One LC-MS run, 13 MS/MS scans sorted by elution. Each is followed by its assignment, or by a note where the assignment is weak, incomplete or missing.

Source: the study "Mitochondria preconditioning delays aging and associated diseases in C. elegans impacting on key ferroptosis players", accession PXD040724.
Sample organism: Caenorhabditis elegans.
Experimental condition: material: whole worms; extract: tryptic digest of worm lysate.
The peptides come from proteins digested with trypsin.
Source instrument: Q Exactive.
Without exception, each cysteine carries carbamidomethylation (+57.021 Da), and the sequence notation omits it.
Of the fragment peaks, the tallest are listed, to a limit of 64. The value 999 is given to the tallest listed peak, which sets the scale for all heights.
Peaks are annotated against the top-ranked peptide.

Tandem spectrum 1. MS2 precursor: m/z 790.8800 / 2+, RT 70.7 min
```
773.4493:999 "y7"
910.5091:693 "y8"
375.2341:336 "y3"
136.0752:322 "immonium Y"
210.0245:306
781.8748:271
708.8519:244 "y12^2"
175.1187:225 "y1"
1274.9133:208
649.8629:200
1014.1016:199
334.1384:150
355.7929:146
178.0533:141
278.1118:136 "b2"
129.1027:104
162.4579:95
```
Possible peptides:
* YNDNYHGLIDTVR selected as M+1 (0.98)

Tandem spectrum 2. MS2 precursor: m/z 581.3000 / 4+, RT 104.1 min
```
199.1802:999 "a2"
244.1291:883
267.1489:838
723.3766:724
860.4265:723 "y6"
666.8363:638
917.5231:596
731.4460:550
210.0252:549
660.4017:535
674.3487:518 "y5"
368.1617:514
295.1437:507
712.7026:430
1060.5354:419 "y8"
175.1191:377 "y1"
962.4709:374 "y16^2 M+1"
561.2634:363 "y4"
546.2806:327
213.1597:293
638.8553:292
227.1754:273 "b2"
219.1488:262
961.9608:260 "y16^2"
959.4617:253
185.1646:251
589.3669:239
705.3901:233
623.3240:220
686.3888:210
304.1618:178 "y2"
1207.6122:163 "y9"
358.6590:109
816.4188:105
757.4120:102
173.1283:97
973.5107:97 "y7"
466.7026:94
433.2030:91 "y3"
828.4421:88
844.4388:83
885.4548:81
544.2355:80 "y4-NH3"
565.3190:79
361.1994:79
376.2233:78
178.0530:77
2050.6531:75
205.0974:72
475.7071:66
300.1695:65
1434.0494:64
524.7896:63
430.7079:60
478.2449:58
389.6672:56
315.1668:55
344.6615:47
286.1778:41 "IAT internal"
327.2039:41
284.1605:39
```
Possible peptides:
* LIATPGHTADHFSLWLQEER selected as M+1 (0.99)

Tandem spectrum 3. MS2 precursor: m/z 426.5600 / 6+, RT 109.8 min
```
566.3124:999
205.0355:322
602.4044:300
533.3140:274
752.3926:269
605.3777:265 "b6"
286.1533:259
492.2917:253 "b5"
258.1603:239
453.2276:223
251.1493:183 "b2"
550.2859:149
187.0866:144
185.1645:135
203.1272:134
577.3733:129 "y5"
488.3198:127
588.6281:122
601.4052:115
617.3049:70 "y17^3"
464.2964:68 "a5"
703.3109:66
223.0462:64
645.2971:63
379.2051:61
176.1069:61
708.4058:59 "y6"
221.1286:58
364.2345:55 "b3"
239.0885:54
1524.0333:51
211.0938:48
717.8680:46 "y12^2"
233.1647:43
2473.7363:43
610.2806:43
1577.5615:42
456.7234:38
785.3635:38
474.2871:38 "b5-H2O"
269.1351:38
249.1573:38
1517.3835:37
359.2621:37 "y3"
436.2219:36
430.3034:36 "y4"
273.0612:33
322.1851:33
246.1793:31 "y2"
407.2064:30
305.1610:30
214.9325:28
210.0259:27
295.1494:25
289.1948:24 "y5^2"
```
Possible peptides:
* LHLAGLVSDGGVHSHIDHMFALVK selected as M+1 (0.90)

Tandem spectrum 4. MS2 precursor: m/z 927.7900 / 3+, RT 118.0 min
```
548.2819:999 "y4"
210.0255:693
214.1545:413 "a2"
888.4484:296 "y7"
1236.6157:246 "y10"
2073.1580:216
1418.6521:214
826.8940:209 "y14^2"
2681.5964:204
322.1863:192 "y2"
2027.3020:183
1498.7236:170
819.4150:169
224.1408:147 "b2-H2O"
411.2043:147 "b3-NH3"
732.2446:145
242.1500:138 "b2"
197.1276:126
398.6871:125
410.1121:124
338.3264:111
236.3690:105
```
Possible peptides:
* QIWATNTITVSDVDYNAPKDPEFR selected as M+1 (0.80)
* QIWATN(deam)TITVSDVDYNAPKDPEFR (0.10)
A deamidated peptide is hard to tell from a heavier isotope of the unmodified one.

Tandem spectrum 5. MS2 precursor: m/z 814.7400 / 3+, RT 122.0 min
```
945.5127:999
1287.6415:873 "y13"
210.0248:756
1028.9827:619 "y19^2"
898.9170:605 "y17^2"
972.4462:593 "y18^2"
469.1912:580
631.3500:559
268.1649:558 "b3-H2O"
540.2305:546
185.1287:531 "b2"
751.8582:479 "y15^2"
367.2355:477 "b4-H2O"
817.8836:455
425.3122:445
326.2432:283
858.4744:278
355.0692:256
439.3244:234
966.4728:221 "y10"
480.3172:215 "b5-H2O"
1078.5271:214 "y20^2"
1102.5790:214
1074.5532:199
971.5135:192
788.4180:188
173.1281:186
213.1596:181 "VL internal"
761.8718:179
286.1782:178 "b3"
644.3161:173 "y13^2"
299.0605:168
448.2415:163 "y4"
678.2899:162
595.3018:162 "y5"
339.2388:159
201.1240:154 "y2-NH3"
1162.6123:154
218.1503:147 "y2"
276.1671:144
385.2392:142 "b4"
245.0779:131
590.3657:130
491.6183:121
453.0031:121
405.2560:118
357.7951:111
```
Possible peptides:
* IATVLFYMSQPSHGGGTVFTEAK selected as M+1 (0.99)

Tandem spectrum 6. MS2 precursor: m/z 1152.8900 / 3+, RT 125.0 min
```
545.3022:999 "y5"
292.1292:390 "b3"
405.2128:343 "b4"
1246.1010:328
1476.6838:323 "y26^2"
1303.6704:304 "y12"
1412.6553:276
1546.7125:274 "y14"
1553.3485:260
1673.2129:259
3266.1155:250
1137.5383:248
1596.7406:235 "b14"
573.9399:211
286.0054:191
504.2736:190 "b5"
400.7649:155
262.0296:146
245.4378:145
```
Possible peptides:
* GYALVEYETQKEANEAIDQSNDTDLLGQNVK selected as M+1 (0.55)

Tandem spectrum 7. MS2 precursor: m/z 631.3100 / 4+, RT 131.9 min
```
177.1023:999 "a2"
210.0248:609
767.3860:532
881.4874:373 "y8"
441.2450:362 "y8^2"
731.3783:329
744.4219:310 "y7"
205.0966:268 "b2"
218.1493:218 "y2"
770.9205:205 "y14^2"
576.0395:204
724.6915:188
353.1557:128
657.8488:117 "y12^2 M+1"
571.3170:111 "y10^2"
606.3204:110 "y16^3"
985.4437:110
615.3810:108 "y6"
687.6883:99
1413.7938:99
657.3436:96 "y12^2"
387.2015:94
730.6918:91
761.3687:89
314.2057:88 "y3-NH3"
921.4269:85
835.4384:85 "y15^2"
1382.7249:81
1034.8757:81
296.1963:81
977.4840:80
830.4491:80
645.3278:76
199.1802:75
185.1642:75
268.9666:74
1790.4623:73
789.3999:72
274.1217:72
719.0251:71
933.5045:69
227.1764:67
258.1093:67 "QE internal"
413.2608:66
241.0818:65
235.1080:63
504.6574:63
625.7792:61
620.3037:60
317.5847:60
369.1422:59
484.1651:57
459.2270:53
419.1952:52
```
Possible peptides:
* GFQEQDFEKVGDFIHEGVQIAK selected as M+1 (0.40)
* GFQ(deam)EQDFEKVGDFIHEGVQIAK (0.25)
* GFQEQ(deam)DFEKVGDFIHEGVQIAK (0.20)
A deamidated peptide is hard to tell from a heavier isotope of the unmodified one.

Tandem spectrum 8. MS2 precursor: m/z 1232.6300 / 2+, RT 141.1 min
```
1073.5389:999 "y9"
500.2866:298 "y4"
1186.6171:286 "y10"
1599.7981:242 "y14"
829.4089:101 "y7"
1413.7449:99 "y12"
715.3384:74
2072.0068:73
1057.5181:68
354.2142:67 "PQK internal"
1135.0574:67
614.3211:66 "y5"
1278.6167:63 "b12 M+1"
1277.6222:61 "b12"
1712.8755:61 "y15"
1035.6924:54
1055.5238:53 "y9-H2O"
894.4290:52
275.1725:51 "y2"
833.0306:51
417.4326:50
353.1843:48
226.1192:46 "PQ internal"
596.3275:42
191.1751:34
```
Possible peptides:
* SVTTFNTLGENILPFSQNPQKQ selected as M+1 (0.75)
* SVTTFN(deam)TLGENILPFSQNPQKQ (0.15)
A deamidated peptide is hard to tell from a heavier isotope of the unmodified one.

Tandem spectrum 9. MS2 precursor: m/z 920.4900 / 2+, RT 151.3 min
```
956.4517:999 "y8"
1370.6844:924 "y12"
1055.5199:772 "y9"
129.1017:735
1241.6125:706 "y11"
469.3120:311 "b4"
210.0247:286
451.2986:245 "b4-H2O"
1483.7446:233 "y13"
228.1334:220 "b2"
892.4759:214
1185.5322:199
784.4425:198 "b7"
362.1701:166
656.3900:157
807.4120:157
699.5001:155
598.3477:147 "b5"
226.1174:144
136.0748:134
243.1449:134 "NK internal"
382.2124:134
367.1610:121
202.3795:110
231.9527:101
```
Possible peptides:
* LNKLESVVSSFESIMR selected as M+1 (0.90)

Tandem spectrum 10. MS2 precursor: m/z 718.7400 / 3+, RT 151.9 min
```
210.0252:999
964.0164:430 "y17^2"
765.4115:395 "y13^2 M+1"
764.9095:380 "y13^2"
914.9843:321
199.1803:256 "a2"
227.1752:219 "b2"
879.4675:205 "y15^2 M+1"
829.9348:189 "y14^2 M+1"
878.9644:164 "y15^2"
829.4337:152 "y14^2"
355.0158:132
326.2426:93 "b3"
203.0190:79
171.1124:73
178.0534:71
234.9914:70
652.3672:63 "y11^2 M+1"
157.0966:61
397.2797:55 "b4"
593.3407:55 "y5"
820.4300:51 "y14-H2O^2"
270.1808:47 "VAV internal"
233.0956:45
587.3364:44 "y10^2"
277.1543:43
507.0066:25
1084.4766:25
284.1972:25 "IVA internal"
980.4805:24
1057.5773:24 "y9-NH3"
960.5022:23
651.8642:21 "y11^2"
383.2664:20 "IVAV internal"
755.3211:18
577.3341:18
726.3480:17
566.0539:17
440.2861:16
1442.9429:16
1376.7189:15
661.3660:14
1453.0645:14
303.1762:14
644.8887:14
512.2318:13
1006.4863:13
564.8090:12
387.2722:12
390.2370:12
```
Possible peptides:
* LIVAVEPEEVPRLDALFSR selected as M+1 (0.90)

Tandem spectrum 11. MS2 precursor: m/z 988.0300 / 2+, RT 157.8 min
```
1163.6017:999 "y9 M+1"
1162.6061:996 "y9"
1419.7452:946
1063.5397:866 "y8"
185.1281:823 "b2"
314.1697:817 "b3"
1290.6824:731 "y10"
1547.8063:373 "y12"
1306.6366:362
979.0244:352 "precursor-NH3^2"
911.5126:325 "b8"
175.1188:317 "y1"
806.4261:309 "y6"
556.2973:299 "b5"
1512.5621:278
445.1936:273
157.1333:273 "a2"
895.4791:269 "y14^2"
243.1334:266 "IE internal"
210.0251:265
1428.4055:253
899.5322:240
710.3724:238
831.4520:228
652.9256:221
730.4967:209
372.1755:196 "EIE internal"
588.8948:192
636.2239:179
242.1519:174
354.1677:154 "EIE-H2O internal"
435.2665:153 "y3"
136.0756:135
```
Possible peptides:
* AIEIEQKVEQLEEIFR selected as M+1 (0.98)

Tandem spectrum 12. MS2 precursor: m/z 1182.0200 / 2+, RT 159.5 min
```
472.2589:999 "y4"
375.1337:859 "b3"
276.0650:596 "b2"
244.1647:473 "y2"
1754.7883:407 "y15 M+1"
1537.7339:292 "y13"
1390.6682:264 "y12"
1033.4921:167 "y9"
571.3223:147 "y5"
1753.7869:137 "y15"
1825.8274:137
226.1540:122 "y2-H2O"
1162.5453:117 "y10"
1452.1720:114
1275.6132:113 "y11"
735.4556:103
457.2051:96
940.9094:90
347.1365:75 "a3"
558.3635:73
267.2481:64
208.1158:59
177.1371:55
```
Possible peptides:
* CDVYASEFDLEADEFVPMPK selected as M+1 (0.99)

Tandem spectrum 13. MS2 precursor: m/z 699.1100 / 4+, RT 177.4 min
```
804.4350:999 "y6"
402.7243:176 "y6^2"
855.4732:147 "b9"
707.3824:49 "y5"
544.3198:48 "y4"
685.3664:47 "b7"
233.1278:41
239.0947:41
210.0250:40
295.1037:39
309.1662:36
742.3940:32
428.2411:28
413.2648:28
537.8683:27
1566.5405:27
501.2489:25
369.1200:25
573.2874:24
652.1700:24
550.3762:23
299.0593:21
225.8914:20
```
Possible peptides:
* IAIGAQMIGLAQGCFDQTIPYLQQR selected as M+1 (0.50)